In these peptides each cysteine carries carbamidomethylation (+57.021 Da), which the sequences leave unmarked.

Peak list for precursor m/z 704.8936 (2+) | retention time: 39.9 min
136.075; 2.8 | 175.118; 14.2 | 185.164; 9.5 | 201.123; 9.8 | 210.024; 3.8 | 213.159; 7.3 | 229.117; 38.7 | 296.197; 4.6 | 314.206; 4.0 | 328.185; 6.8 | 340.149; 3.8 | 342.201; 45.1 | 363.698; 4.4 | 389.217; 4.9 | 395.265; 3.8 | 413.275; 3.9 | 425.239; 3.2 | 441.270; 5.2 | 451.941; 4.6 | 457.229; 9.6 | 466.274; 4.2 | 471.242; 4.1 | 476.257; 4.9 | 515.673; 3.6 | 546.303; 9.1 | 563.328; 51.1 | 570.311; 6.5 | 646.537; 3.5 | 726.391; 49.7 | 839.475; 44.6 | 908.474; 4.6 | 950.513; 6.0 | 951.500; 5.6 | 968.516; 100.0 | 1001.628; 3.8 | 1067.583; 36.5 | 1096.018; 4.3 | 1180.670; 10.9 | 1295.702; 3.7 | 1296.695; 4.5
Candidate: LDLVELYPYKR [firm, 99%]
PTMs: none; Molecular formula: C67H105N15O18; Precursor mass error: -2.5 ppm; Backbone bonds with an ion: 9 of 10; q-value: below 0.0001; Taxon: Flavobacterium johnsoniae
Labelled peaks: 136.075: imm. Y | 175.118: y_1 | 185.164: int. LV-28 | 201.123: a_2 | 213.159: int. LV | 229.117: b_2 | 314.206: a_3 | 328.185: int. DLV | 342.201: b_3 | 363.698: y_5^2+ | 389.217: int. PYK | 413.275: a_4 | 441.270: b_4 | 457.229: int. DLVE | 466.274: y_3 | 546.303: y_4-17 | 563.328: y_4 | 570.311: b_5 | 726.391: y_5 | 839.475: y_6 | 950.513: y_7-18 | 968.516: y_7 | 1067.583: y_8 | 1180.670: y_9 | 1295.702: y_10 | 1296.695: y_10 13C

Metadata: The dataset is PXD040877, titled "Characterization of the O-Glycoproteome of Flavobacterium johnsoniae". Organism of origin: Flavobacterium johnsoniae UW101. Recorded for this sample: strain: UW101; extract: SDS-PAGE gel bands, trypsin digest. Proteolysis: trypsin. The measurements were made on Orbitrap Fusion Lumos.